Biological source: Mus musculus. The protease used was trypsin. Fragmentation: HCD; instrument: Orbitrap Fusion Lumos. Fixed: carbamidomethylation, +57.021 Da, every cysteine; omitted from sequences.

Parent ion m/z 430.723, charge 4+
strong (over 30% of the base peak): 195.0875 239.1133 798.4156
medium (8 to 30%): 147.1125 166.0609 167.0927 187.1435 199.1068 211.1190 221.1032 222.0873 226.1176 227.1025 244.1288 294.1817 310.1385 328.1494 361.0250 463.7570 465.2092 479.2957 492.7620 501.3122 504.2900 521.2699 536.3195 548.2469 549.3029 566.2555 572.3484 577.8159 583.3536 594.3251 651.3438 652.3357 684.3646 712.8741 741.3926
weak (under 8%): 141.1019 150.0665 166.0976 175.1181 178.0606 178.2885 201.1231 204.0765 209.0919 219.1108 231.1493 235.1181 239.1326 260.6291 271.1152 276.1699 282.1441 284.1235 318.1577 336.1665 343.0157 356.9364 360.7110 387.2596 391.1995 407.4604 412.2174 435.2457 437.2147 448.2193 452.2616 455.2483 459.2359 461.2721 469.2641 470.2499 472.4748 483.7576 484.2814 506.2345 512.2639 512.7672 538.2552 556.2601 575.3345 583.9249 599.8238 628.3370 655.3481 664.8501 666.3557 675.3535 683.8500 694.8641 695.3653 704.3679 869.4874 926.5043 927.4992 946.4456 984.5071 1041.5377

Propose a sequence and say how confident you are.
THPETLDKFDK(+114.04)FK (0.99)

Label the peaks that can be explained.
y1 147.11, int. PE-CO 199.11, int. PE-H2O 209.09, a2 211.12, b2-H2O 221.10, int. PE 227.10, int. HP 235.12, b2 239.11, int. DK 244.13, y2-H2O 276.17, y2 294.18, int. PET-H2O 310.14, b3-H2O 318.16, int. PET 328.15, b3 336.17, y5-NH3(2+) 391.20, a4 437.21, y6-NH3(2+) 455.25, y6(2+) 463.76, b4 465.21, y7-H2O(2+) 512.26, y7-H2O(2+)+i 512.77, y7(2+) 521.27, y3 536.32, b5-H2O 548.25, int. PETLD 556.26, b5 566.26, y8(2+) 577.82, y9(2+) 628.34, y4 651.34, y10-H2O(2+) 683.85, y11(2+) 741.39, y5 798.42, y6 926.50, y7 1041.54

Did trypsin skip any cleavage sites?
1; cleavage was missed after K8.

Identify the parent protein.
Myoglobin (Mb, P04247), residues 36 to 48.